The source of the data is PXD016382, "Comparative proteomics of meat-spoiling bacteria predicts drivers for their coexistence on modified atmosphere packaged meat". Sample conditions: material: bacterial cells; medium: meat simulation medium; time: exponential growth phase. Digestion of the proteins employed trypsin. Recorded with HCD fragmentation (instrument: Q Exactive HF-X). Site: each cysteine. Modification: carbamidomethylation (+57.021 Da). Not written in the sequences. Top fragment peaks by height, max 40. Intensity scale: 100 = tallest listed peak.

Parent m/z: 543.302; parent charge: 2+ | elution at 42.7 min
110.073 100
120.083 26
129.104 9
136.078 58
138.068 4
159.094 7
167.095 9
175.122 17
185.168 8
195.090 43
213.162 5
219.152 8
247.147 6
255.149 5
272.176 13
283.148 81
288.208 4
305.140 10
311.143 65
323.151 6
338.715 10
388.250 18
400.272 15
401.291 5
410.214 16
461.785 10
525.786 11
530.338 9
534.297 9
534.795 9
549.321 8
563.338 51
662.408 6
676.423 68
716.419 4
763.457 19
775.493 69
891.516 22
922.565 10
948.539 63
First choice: HGQTLFNLR
Estimated probability: 99%
Formula: C48H76N16O13
Intensity explained: 38%
Cleavages seen: 7 of 8
Protein: Histidine phosphatase family protein (BTBSAS_20032, A0A1D2LYI1)
Residues: 9-17
Protein's organism: Brochothrix thermosphacta
Observed mass: 1084.589 Da
What each peak is:
H immonium 110.073
F immonium 120.083
a2 167.095
y1 175.122
b2 195.090
y2 288.208
b3-18 305.140
b3 323.151
p-18^2 534.297
p-17^2 534.795
y4 549.321
y5 662.408
y6 763.457
y7 891.516
y8 948.539
Probable second peptide in the scan: YFVLYKPR/2 at m/z 543.32, with y2 272.176, b2 311.143, y3 400.272, b3 410.214, y4 563.338, y5 676.423, y6 775.493, y7 922.565